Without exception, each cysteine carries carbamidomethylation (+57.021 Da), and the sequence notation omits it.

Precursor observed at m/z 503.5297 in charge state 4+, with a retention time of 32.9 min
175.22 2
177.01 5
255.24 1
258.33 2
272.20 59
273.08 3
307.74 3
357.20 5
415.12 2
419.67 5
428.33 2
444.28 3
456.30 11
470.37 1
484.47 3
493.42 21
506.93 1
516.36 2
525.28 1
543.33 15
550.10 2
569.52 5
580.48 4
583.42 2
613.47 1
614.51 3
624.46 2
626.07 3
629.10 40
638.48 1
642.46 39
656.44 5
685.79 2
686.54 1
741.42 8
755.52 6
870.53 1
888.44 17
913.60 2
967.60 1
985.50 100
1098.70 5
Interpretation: SVKEVVLPFDRLPGSDPR
Estimated confidence: secure
Mods: none | Formula: C90H147N25O27 | Calculated mass: 2010.0898 Da | Share of listed intensity explained: 49% | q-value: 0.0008 | Precursor neutral mass: 2010.090 Da | Residues whose order the peaks leave open: S1-E4, F9-R11, L12-D16
Peak identities:
| m/z | ion |
|---|---|
| 175.22 | y1 |
| 272.20 | y2 |
| 419.67 | y11³⁺ |
| 444.28 | b4 |
| 456.30 | y4-H2O or b12-H2O³⁺ |
| 543.33 | b5 |
| 580.48 | y10²⁺ |
| 614.51 | a6 |
| 624.46 | b6-H2O |
| 629.10 | y11²⁺ |
| 642.46 | b6 |
| 741.42 | y7 |
| 755.52 | b7 |

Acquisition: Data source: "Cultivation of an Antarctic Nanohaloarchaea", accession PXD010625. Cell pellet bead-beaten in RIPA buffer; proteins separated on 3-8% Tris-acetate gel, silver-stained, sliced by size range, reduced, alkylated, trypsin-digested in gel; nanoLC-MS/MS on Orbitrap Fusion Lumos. Sample conditions: run type: fraction series; organism: Candidatus Nanohaloarchaeum antarcticus with Halorubrum lacusprofundi (enrichment co-culture); material: cells (whole cell protein extract); extract: SDS-PAGE gel slice, in-gel trypsin digest; fraction: gel slice 175-315 kDa. The digestion used trypsin. The instrument in this experiment was Orbitrap Fusion Lumos. Fragment tolerance: 0.5 m/z.